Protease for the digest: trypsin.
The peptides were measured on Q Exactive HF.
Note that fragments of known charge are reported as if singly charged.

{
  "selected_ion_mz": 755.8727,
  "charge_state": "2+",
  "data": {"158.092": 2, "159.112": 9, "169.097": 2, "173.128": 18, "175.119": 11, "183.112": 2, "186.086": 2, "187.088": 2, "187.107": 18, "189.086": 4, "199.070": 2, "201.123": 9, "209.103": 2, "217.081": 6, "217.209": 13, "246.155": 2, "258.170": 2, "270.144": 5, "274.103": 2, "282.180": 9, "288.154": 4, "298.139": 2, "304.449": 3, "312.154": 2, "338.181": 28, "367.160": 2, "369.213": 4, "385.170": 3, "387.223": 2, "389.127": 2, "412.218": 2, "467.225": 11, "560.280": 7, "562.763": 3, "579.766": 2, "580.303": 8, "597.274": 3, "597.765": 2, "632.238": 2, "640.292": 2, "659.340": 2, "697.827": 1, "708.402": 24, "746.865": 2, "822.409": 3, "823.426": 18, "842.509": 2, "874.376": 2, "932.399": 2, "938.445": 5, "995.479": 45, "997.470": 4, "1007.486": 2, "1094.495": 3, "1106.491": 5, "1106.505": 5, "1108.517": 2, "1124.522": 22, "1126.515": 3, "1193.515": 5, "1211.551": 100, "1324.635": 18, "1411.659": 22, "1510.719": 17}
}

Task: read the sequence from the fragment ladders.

The precursor sits at m/z 755.8727 with charge 2+, so the neutral mass is 1509.731 Da.

y series, C-terminal residue first, counted from water plus a proton (19.018):
y1 175.119: +156.101 = R
y2 338.181: +163.062 = Y
y3 467.225: +129.044 = E
y4 580.303: +113.078 = L/I
y5 708.402: +128.099 = K
y6 823.426: +115.024 = D
y8 995.479: +172.053 = a gap (could be D + G, in either order)
y9 1124.522: +129.043 = E
y10 1211.551: +87.029 = S
y11 1324.635: +113.084 = L/I
y12 1411.659: +87.024 = S
Beyond the last y ion, up to the whole peptide (MH+): 99.08 = V

b series, read from the N-terminus, starting from a proton (1.007):
b2 187.107: +186.100 = a gap (could be S + V, in either order)
b4 387.223: +200.116 = a gap (could be L/I + S, or T + V, in either order)

Combined: VSLSE[172.053]DKLEYR. These steps give only the mass of each gap. Each L may be isoleucine.

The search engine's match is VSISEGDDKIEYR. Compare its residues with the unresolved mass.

- GD: calculated 172.048, observed 172.053
The whole peptide comes to 1509.731 Da, against 1509.731 measured.

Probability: 0.99
Peaks accounted for: 158.092 y1-NH3, 159.112 a2, 169.097 b2-H2O, 173.128 SI-CO internal, 175.119 y1, 183.112 SI-H2O internal, 187.107 b2, 189.086 SE-CO internal, 199.070 SE-H2O internal, 201.123 SI internal, 217.081 SE internal, 270.144 SIS-H2O internal, 274.103 SEG internal, 282.180 b3-H2O, 288.154 SIS internal, 338.181 y2, 369.213 b4-H2O, 387.223 b4, 389.127 SEGD internal, 412.218 y6²⁺, 467.225 y3, 562.763 y9²⁺, 580.303 y4, 597.274 y10-H2O²⁺, 597.765 y10-NH3²⁺, 697.827 y12-NH3²⁺, 708.402 y5, 746.865 precursor-H2O²⁺, 823.426 y6, 995.479 y8, 1106.505 y9-H2O, 1124.522 y9, 1211.551 y10, 1324.635 y11, 1411.659 y12